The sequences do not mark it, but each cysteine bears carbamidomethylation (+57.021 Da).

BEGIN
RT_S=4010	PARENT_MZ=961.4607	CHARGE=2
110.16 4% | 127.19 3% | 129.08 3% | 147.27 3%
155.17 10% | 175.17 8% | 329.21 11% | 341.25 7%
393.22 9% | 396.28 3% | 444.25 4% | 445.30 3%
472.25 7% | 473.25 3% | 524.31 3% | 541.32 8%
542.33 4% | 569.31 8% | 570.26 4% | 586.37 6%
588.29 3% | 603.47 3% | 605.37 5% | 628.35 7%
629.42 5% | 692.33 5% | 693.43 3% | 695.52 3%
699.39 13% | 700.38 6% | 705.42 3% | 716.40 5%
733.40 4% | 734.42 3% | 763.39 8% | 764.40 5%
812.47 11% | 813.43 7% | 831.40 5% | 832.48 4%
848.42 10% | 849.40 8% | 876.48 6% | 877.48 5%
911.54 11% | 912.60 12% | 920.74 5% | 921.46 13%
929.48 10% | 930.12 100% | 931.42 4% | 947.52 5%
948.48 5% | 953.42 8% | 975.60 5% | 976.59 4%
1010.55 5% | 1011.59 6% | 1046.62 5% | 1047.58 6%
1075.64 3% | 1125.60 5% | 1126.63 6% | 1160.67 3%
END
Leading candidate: [+26.0157]-KGEMNFDVVIASPDAM[+15.9949]R (0.75)
Precursor neutral mass: 1920.907 Da
Ions assigned: b7 at 848.42; b8-H2O at 929.48; b1 at 155.17; y3 at 393.22; prec-NH3²⁺ at 953.42; y1 at 175.17; b5-NH3 at 569.31; y7 at 763.39; b3 at 341.25; b4 at 472.25; y8 at 876.48; b5 at 586.37; y5 at 605.37; y6 at 692.33; y7 isotope at 764.40; b6-NH3 at 716.40; b8 at 947.52; y9 at 975.60; b7-NH3 at 831.40; b9 at 1046.62; a4 at 444.25; b6 at 733.40; a6 at 705.42; y5-NH3 at 588.29; a1 at 127.19; b4 isotope at 473.25

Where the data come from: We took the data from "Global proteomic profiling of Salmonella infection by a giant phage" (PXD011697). Species of origin: Salmonella phage SPN3US. Sample conditions: material: cells; medium: M9CA medium with glucose. The peptides come from proteins digested with trypsin. Acquisition was done on Orbitrap Fusion Lumos. Low-resolution MS/MS; allow 0.5 m/z on fragment masses.